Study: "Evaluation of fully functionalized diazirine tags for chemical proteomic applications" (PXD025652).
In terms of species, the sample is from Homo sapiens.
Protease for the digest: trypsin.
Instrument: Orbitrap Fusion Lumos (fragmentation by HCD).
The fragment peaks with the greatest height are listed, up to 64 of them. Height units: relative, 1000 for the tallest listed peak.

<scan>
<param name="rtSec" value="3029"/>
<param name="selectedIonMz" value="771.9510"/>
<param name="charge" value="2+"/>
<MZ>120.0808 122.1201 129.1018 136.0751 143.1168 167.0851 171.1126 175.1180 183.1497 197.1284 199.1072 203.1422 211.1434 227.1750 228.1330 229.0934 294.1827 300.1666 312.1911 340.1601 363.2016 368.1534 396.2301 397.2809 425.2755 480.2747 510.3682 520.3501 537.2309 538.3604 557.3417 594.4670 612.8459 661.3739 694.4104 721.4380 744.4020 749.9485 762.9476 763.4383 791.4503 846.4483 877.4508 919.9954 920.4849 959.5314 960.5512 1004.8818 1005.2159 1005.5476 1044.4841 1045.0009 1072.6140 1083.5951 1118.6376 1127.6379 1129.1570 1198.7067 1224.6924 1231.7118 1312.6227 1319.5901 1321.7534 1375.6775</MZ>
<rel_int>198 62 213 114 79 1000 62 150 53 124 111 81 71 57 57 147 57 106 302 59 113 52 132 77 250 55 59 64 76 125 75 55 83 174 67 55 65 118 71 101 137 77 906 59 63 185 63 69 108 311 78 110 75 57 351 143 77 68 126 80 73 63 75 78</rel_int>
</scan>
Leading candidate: TPLILKPFGNSISR
How sure: very strong, 99%
Modified residues: none
Elemental formula: C71H119N19O19
Monoisotopic mass: 1541.8930 Da
Error: -3.6 ppm
Intensity explained: 39%
Bond coverage: 6 of 13
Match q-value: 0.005
Species: Homo sapiens
Neutral mass: 1541.887 Da
Order not fixed by the main ion series: T1-P2, P7-S13
Fragment ions: 877.4508: y8 | 1118.6376: y10 | 1005.5476: y9 | 312.1911: b3 | 425.2755: b4 | 120.0808: imm F | 175.1180: y1 | 538.3604: b5 | 199.1072: b2 | 763.4383: p-NH3 2+ | 1231.7118: y11 | 397.2809: a4 | 762.9476: p-H2O 2+ | 520.3501: b5-H2O | 171.1126: a2 | 510.3682: a5 | 294.1827: b3-H2O